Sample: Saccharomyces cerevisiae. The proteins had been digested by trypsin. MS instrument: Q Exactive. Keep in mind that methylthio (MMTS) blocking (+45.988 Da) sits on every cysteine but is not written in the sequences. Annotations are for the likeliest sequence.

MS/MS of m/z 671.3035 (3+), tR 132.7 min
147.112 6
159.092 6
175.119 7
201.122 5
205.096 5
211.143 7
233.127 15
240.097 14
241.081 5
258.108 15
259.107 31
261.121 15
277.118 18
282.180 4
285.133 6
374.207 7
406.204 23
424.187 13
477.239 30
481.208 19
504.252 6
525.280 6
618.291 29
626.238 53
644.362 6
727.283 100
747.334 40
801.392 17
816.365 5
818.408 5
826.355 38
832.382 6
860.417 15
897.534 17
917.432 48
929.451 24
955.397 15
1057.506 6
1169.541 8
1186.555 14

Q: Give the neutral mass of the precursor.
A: 2010.889 Da, calculated as (m/z − 1.00728) × 3.

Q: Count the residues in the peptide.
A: Residue count: 18.

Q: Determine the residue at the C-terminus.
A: The residue is arginine (R).

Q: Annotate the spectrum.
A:
175.119 → y1
406.204 → y4
477.239 → y5
626.238 → y6
727.283 → y7
826.355 → y8
955.397 → y9
211.143 → b2
282.180 → b3
525.280 → b5
801.392 → b7
929.451 → b8
1057.506 → b9
1186.555 → b10
201.122 → int VT
205.096 → int GF
240.097 → int EQ-H2O
258.108 → int EQ
259.107 → int FE-H2O
277.118 → int FE
159.092 → Imm-W

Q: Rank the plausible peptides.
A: LPAWGFEQQEVTCASSGR [high]

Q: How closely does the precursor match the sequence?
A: -2.0 ppm, based on a calculated m/z of 671.3049.

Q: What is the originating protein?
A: Dolichyl-phosphate-mannose--protein mannosyltransferase 1 (PMT1, P33775), residues 486 to 503.

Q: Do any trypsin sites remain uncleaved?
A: Zero missed sites.